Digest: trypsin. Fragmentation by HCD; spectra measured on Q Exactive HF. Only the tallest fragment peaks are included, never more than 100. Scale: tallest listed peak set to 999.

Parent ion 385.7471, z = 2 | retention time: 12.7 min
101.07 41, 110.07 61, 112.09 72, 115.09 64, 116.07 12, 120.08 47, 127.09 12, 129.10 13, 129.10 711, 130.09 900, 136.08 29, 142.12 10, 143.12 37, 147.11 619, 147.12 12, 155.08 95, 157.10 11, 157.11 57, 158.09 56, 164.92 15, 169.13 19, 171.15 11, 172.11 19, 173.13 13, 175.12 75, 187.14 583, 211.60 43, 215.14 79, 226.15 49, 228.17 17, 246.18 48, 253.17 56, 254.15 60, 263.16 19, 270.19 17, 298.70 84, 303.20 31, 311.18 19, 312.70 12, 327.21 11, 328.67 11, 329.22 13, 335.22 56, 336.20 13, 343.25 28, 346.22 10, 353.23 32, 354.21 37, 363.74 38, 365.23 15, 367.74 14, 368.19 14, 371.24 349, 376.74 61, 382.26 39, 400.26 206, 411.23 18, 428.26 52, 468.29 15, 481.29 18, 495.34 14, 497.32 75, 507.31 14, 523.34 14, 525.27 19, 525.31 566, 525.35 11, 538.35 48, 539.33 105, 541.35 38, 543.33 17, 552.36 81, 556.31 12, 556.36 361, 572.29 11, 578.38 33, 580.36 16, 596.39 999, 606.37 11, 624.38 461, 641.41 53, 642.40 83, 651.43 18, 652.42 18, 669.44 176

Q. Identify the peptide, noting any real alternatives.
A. TLRPGVK
Confidence: secure
Competing matches: -

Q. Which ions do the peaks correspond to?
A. 112.09 imm R-17; 127.09 internal PG-28; 129.10 y1-18; 130.09 y1-17; 147.11 y1; 155.08 internal PG; 157.10 internal GV; 187.14 a2; 215.14 b2; 228.17 y2-18; 246.18 y2; 254.15 internal PGV; 263.16 b5^2; 270.19 internal LR; 303.20 y3; 311.18 internal RPG; 312.70 b6^2; 335.22 y6^2; 343.25 a3; 353.23 b3-18; 354.21 b3-17; 371.24 b3; 376.74 precursor-18^2; 400.26 y4; 468.29 b4; 497.32 a5; 507.31 b5-18; 525.31 b5; 539.33 y5-17; 556.36 y5; 596.39 a6; 606.37 b6-18; 624.38 b6; 652.42 y6-17; 669.44 y6

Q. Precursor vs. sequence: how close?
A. Taking 385.7478 as the calculated m/z, the error equals -1.8 ppm.

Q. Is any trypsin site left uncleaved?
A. There are none.

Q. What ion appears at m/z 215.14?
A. That's b2 at m/z 215.14, in other words the first 2 residues (TL), charge 1+.

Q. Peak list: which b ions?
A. b2, b3, b4, b5 and b6.